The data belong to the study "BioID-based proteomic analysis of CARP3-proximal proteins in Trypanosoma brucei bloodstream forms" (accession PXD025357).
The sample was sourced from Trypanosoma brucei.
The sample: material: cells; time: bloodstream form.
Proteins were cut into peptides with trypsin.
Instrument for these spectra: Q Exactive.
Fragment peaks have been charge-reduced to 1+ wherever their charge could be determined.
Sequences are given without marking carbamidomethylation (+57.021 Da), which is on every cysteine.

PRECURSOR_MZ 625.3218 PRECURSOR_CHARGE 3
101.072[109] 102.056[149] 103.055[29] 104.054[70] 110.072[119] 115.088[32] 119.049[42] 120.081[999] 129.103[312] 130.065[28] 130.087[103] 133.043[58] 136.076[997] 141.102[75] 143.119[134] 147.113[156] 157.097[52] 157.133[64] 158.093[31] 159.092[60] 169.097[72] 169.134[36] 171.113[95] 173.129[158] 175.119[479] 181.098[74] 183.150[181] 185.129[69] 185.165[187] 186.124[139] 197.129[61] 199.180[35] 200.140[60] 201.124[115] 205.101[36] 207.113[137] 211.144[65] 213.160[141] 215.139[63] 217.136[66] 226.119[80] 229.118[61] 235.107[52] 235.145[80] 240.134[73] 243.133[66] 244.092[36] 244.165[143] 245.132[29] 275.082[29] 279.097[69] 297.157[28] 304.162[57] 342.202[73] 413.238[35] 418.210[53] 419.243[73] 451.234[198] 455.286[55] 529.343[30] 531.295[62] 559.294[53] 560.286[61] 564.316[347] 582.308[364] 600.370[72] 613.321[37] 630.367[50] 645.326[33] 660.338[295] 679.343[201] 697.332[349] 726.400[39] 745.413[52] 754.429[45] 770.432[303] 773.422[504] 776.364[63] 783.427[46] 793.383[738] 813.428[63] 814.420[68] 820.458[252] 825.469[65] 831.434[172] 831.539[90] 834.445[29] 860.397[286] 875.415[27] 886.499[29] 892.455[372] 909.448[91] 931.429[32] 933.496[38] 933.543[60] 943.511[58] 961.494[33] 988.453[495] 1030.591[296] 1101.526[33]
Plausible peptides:
1. KPVDGYILGAYDYLMR	0.99
Modifications: none; Formula: C87H132N20O24S; Explained intensity: 31%; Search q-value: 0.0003; Protein: Uncharacterized protein (Tb08.29O9.140, Q580H3); Location: 152-167; Stretches of unproven order: K1-Y6, L14-M15
Identified fragments: 175.12 -> y1; 419.24 -> y3; 582.31 -> y4; 697.33 -> y5; 860.40 -> y6; 931.43 -> y7; 988.45 -> y8; 1101.53 -> y9; 660.34 -> b6; 773.42 -> b7; 886.50 -> b8; 943.51 -> b9; 158.09 -> y1-NH3; 240.13 -> b5-H2O²⁺; 645.33 -> internal PVDGYI; 104.05 -> immonium M; 136.08 -> immonium Y